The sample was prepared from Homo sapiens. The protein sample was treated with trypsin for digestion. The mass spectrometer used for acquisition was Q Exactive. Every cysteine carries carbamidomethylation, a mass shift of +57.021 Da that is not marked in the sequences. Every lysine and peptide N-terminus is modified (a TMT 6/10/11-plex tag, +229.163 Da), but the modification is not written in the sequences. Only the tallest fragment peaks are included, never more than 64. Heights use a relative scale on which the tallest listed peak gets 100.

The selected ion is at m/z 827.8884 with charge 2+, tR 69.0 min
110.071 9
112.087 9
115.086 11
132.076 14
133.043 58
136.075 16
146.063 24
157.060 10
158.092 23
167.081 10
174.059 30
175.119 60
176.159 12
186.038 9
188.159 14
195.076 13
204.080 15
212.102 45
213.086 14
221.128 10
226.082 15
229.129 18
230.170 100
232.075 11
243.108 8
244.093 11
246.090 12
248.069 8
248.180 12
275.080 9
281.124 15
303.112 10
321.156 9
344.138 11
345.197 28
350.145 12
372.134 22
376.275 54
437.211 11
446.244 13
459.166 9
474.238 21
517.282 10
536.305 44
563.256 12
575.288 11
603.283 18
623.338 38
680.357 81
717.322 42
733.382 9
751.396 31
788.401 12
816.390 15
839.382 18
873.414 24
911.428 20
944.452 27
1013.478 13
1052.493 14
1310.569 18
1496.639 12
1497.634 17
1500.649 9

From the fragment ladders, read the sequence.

Precursor m/z 827.8884, charge 2+, neutral mass 1653.762 Da.

Reading the y ions from the C-terminus, with water plus a proton (19.018) as the start:
y1 175.119: +156.101 = R
y(n) 839.382: +664.263 = a stretch that the mass alone does not identify
y(n) 1052.493: +213.111 = possibly G + R, or N + V (order not shown)
y(n) 1310.569: +258.076 = a mass that would fit E + E
From the last y ion to the intact peptide (MH+): 344.20 = D with the terminal +229.16

b ladder, read from the N-terminal end, beginning with a proton (1.007):
b1 345.197: +344.190 = D with the terminal +229.16
b2 474.238: +129.041 = E
b3 603.283: +129.045 = E
b4 717.322: +114.039 = N
b5 816.390: +99.068 = V
b6 873.414: +57.024 = G
b7 944.452: +71.038 = A

The complement of y 175.119 lies 536.21 from b 944.452: a stretch that the mass alone does not identify

Together the steps give DEENVGA[536.21]R, with each open stretch written as its mass.

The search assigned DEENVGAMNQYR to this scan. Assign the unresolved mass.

MNQY accounts for the 536.21 gap (calc. 536.205).
The peptide's calculated mass is 1653.762 Da.

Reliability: 99%
Matched peaks: cleaved tag (230.170), y1 (175.119), b4 (717.322), b1 (345.197), b7 (944.452), b6 (873.414), y1-NH3 (158.092), b2 (474.238), y7 (839.382), y11 (1310.569), b3 (603.283), imm(Y) (136.075), b5 (816.390), y9 (1052.493), a2 (446.244), a5 (788.401), y4-NH3 (563.256), a3 (575.288), y2-NH3 (321.156), imm(R-NH3) (112.087)